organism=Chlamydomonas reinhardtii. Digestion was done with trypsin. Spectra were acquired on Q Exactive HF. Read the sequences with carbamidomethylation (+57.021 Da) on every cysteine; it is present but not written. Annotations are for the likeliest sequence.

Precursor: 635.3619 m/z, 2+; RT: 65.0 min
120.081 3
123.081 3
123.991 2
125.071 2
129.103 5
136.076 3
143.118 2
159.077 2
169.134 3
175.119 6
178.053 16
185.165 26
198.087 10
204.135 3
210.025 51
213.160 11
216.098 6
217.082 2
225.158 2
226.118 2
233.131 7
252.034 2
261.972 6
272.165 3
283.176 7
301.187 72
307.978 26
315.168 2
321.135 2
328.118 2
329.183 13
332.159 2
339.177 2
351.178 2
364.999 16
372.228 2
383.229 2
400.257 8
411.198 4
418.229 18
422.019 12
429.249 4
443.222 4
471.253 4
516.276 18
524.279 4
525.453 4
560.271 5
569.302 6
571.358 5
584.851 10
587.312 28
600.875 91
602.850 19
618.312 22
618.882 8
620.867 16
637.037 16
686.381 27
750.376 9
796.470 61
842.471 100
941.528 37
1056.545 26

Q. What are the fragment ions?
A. 204.14 -> y2; 301.19 -> y3; 372.23 -> y4; 429.25 -> y5; 516.28 -> y6; 587.31 -> y7; 686.38 -> y8; 842.47 -> y10; 941.53 -> y11; 159.08 -> b2; 216.10 -> b3; 329.18 -> b4; 129.10 -> y1-H2O; 283.18 -> y3-H2O; 569.30 -> y7-H2O; 198.09 -> b3-H2O; 226.12 -> int GAP; 315.17 -> int VASG

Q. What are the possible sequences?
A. GTGLVGVVASGAPGK
Assignment confidence: 99%
Could also be: none close

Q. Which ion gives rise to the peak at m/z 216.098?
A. The peak at m/z 216.098 is the ion b3, which here means the first 3 residues (GTG), charge 1+.

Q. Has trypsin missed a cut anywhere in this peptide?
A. Count: 0.

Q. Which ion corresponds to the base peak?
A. The identity of the m/z 842.471 peak is y10: the last 10 residues (GVVASGAPGK), charge 1+.

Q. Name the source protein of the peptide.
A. Uncharacterized protein (CHLRE_12g509750v5, A8IKI9), residues 361 to 375.